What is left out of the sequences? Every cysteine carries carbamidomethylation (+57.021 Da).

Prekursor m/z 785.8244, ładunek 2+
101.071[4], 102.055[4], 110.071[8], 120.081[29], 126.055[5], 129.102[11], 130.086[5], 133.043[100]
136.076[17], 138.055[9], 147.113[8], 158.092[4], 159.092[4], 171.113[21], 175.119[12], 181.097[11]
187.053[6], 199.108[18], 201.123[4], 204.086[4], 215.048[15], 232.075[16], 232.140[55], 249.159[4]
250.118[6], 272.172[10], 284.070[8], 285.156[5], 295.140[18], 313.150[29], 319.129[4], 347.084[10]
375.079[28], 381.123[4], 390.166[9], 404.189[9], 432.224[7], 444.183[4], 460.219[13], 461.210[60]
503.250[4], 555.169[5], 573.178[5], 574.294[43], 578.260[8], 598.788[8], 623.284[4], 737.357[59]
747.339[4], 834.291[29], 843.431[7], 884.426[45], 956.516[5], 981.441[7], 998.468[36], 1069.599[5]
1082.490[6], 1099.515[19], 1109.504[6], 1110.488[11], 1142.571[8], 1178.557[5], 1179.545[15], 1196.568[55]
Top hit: not identified
Measured neutral mass: 1569.634 Da

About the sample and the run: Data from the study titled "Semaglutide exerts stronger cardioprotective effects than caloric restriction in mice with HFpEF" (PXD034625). The sample analysed here came from Mus musculus. Recorded for this sample: material: blood plasma. Protease used: trypsin. Fragmentation = HCD.